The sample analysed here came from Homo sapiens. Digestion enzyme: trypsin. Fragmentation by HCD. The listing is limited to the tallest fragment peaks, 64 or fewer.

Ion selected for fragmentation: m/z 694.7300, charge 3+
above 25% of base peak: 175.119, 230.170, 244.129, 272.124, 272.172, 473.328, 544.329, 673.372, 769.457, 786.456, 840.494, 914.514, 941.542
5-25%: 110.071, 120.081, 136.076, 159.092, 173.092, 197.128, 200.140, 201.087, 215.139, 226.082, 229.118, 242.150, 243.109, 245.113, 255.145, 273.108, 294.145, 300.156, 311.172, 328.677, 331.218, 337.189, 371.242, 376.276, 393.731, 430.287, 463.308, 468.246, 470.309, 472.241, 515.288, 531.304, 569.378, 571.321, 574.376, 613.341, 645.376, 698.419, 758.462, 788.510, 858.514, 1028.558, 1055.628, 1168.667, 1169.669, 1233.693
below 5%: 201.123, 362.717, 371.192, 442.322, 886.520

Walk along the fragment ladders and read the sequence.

The precursor ion (m/z 694.7300, charge 3+) has a neutral mass of 2081.168 Da.

y-ion series, C-terminus onward, starting at 19.018 (water plus a proton):
y1 175.119: +156.101 = R
y2 272.172: +97.053 = P
y3 371.242: +99.070 = V
y4 470.309: +99.067 = V
y5 569.378: +99.069 = V
y6 698.419: +129.041 = E
y7 769.457: +71.038 = A
y8 840.494: +71.037 = A
y9 941.542: +101.048 = T
y11 1168.667: +227.125 = a gap consistent with A + R, or L/I + N, or Q + V
Intact peptide (MH+) less the final y ion: 913.51 = an unresolved gap

b ladder, starting at 1.007 for a proton, read from the N-terminus:
b1 331.218: +330.211 = T with the terminal +229.16
b2 430.287: +99.069 = V
b3 544.329: +114.042 = N
b4 673.372: +129.043 = E
b5 786.456: +113.084 = L/I
b6 914.514: +128.058 = Q
b7 1028.558: +114.044 = N

b 1028.558 plus y 941.542 differs from the neutral mass plus two protons by 113.08 = L/I

The peptide assignment is [TMT6plex]-TVNELQNLTAAEVVVPR, for which the calculated mass is 2081.168 Da. The masses do not tell L from I, so that choice is not read from the ladders.

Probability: 99%
Interpreted peaks: 173.09 (int TA); 175.12 (y(1)); 197.13 (int VP); 201.09 (int AE); 201.12 (int EV-CO); 215.14 (int LT); 229.12 (int EV); 230.17 (cleaved tag); 242.15 (int LQ); 243.11 (int QN); 244.13 (int TAA); 255.15 (y(2)-NH3); 272.12 (int AAE); 272.17 (y(2)); 300.16 (int AEV); 331.22 (b(1)); 371.19 (int ELQ); 371.24 (y(3)); 430.29 (b(2)); 470.31 (y(4)); 544.33 (b(3)); 569.38 (y(5)); 645.38 (a(4)); 673.37 (b(4)); 698.42 (y(6)); 758.46 (a(5)); 769.46 (y(7)); 786.46 (b(5)); 840.49 (y(8)); 886.52 (a(6)); 914.51 (b(6)); 941.54 (y(9)); 1028.56 (b(7)); 1168.67 (y(11)); 1169.67 (y(11) iso1)